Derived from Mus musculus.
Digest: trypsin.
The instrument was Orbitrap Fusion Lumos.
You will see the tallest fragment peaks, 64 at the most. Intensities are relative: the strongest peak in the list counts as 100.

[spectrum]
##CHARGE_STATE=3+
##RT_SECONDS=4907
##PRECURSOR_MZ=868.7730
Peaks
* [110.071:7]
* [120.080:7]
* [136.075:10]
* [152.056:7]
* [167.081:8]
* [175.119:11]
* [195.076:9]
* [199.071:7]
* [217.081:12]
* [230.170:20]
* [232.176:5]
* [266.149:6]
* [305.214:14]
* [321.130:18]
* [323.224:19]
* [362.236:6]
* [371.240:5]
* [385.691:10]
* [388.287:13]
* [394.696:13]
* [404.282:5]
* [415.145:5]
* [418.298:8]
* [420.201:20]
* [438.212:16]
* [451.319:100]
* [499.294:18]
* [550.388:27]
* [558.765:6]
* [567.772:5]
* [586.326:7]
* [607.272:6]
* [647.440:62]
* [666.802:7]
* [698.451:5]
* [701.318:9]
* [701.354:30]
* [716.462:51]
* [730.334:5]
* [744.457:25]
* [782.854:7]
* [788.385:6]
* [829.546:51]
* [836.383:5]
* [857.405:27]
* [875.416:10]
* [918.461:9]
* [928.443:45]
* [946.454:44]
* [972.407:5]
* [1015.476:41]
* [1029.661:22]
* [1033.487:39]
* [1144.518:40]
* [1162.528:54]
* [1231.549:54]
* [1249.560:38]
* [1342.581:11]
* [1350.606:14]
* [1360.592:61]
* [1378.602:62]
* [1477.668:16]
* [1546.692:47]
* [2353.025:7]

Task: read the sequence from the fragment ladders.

For the precursor at m/z 868.7730 in charge state 3+, the neutral mass is 2603.297 Da.

Start at 19.018 (water plus a proton) and follow the y series from the C-terminus:
y1 451.319: +432.301 = K(+304.21)
y2 550.388: +99.069 = V
y3 647.440: +97.052 = P
Subtract the last y ion from the whole peptide (MH+): 1956.86 = a stretch of undetermined residues

The b-ion series, read from the N-terminus, with a start of 1.007 (one proton):
b1 362.236: +361.229 = G with the terminal +304.21
b2 499.294: +137.058 = H
b3 586.326: +87.032 = S
b4 701.354: +115.028 = D
b5 788.385: +87.031 = S
b6 875.416: +87.031 = S
b7 946.454: +71.038 = A
b8 1033.487: +87.033 = S
b9 1162.528: +129.041 = E
b10 1249.560: +87.032 = S
b11 1378.602: +129.042 = E
b12 1477.668: +99.066 = V

From b 1477.668, y 647.440 and the neutral mass: 480.20 = a stretch of undetermined residues

What the steps support is (tmtpro)-GHSDSSASESEV[gap 480.20]PVK(tmtpro); they leave the rest open.

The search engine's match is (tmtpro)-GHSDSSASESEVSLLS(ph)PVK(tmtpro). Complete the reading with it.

- SLLS(ph): calculated 480.199, observed 480.20
Its calculated mass is 2603.298 Da, and the precursor gives 2603.297.

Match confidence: 99%
Fragment matches:
- immonium H, 110.071
- internal SE-H2O, 199.071
- internal SE, 217.081
- cleaved tag, 305.214
- b1, 362.236
- b5-H2O(2+), 385.691
- b5(2+), 394.696
- b6(2+), 438.212
- y1, 451.319
- b2, 499.294
- y2, 550.388
- b3, 586.326
- y3, 647.440
- b4, 701.354
- y4-H3PO4, 716.462
- b12-H2O(2+), 730.334
- b13(2+), 782.854
- b5, 788.385
- y5-H3PO4, 829.546
- b6-H2O, 857.405
- b6, 875.416
- a7, 918.461
- b7-H2O, 928.443
- b7, 946.454
- b8-H2O, 1015.476
- y7-H3PO4, 1029.661
- b8, 1033.487
- b9-H2O, 1144.518
- b9, 1162.528
- b10-H2O, 1231.549
- b10, 1249.560
- a11, 1350.606
- b11-H2O, 1360.592
- b11, 1378.602
- b12, 1477.668
- b13-H2O, 1546.692